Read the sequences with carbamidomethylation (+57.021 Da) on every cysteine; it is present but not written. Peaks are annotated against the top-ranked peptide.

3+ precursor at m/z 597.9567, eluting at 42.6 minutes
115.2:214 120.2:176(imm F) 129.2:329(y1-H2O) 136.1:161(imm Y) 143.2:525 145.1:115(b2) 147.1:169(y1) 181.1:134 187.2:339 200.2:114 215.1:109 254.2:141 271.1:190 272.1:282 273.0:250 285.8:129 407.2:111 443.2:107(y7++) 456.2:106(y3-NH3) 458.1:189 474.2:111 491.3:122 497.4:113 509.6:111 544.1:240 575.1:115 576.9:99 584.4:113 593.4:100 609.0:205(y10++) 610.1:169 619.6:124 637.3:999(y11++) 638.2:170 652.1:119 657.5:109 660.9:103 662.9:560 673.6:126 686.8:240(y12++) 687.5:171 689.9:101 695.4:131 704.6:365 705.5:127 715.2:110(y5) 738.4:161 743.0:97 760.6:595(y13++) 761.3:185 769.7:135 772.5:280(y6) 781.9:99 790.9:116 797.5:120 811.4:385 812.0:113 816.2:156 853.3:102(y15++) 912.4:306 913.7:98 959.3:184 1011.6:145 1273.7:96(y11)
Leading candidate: SGQFVGSDELGNKYYK
ID confidence: secure
Molecular formula: C80H118N20O27
Monoisotopic mass: 1790.8475 Da
Bond coverage: 10 of 15
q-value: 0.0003
Stretches of unproven order: S7-E9, N12-Y15

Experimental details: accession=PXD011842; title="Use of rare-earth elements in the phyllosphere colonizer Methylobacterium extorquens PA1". This one is from Methylorubrum extorquens PA1. Cells lysed in 8 M urea by sonication, reduced with TCEP, alkylated with iodoacetamide, trypsin-digested, C18-desalted; nanoLC on a 50 cm EASY-Spray C18 column, Orbitrap Fusion DDA top-speed with HCD and ion-trap MS2. The sample: strain: PA1; material: bacterial cells. Digestion of the proteins employed trypsin. Acquisition: HCD on Orbitrap Fusion. The fragment scans are low resolution (about ±0.5 m/z).